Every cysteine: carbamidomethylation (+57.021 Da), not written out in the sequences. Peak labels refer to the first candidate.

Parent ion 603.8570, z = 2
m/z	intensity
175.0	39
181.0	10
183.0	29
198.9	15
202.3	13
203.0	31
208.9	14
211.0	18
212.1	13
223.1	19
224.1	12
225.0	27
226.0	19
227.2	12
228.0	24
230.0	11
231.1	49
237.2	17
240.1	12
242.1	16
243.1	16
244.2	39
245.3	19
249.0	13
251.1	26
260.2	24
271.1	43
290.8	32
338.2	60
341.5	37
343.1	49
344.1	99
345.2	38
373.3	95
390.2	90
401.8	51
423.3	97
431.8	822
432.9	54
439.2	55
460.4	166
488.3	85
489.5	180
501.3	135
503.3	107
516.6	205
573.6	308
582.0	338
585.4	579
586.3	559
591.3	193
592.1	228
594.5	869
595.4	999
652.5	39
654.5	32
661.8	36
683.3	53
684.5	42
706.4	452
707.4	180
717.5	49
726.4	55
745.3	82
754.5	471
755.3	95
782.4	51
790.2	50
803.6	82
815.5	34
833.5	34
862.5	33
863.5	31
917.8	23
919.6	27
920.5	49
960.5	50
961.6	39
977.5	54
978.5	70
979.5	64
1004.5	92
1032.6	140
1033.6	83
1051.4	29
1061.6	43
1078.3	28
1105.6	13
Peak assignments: y1 175.0, y6 706.4, y7 862.5, y7^2 431.8, y8 977.5, y8^2 489.5, b4 501.3, b7 782.4, b8 919.6, b8^2 460.4, b9 1032.6, y2-NH3 271.1, y8-NH3 960.5, y9-NH3 1061.6, b6-NH3 652.5, prec-H2O^2 594.5, y6 13C 707.4, y8-NH3 13C 961.6, b9 13C 1033.6
Rank 1: KTDRPALHLR
Est. probability: 0.99
Molecular formula: C52H91N19O14; Intensity explained: 35%; Bonds covered: 6 of 9; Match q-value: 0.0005; Source protein: Histone-lysine N-methyltransferase 2D (KMT2D, O14686); Measured neutral mass: 1205.699 Da

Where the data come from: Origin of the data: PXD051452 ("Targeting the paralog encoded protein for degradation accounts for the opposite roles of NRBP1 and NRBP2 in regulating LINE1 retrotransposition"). The sample was prepared from Homo sapiens. Experimental condition: strain: MCF-7; material: cells; extract: immunoprecipitate, in-gel trypsin digest. Proteolysis: trypsin. Fragment m/z values are accurate only to about 0.5.